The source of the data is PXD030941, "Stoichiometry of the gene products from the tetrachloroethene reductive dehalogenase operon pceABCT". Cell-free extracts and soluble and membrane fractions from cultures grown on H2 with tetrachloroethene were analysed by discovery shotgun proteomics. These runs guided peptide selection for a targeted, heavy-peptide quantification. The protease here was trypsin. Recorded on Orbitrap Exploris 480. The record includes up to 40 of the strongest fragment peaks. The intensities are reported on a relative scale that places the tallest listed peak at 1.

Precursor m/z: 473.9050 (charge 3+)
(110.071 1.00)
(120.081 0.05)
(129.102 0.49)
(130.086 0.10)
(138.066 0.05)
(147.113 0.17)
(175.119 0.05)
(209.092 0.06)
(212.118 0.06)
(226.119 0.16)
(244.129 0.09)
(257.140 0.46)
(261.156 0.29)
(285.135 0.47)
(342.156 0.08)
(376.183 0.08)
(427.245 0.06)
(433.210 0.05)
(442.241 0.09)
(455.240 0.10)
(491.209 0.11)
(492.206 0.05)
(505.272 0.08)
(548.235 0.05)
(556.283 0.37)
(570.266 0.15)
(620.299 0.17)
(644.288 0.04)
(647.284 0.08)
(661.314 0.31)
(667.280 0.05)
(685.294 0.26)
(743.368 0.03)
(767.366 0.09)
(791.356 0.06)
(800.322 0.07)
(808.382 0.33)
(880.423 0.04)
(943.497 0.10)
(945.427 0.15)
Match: RVGENPFDSDRK
Confidence: 0.99
Modifications: none; Elemental formula: C59H94N20O21; Matched intensity: 24%; Bond coverage: 6 of 11; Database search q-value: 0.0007; Measured neutral mass: 1418.693 Da; Residues whose order the peaks leave open: R1-E4, S9-R11
Peaks accounted for: 120.081: b2-NH3++ | 129.102: y1-H2O | 130.086: y1-NH3 | 147.113: y1 | 442.241: b4 | 505.272: y4 | 556.283: b5 | 620.299: y5 | 767.366: y6
Probably co-isolated: HFGIDDNK [z=2] - 261.156: y2 | 285.135: b2 | 342.156: b3 | 376.183: y3 | 455.240: b4 | 491.209: y4 | 570.266: b5 | 661.314: y6 | 685.294: b6 | 808.382: y7